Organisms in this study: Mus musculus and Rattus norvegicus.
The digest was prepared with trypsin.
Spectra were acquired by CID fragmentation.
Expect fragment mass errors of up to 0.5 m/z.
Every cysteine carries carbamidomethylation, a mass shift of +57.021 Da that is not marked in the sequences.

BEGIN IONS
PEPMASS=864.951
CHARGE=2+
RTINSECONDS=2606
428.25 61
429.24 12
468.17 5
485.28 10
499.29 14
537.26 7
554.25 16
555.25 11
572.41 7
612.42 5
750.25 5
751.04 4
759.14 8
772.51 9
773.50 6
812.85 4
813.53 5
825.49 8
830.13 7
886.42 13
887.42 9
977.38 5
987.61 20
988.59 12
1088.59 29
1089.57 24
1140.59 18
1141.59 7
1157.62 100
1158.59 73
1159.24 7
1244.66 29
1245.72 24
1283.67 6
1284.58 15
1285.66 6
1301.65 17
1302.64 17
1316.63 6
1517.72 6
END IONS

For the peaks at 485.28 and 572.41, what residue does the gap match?
Subtraction gives 87.13, which matches the residue mass of serine (S) (87.03).

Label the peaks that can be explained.
y4: 428.25
y5: 499.29
y6: 612.42
y7: 772.51
y8: 886.42
y9: 987.61
y10: 1088.59
y11: 1157.62
y12: 1244.66
y15 2+: 759.14
b5: 485.28
b6: 572.41
b13: 1301.65
y11-NH3: 1140.59
b5-NH3: 468.17
b6-H2O: 554.25
b9-H2O: 825.49
b13-H2O: 1283.67
b13-NH3: 1284.58
y4 13C: 429.24
y8 13C: 887.42
y9 13C: 988.59
y10 13C: 1089.57
y11-NH3 13C: 1141.59
y11 13C: 1158.59
y12 13C: 1245.72
b13-NH3 13C: 1285.66
b13 13C: 1302.64

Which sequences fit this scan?
  IVSNASS(-18.01)TTNCLAPLAK	probable

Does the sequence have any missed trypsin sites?
No.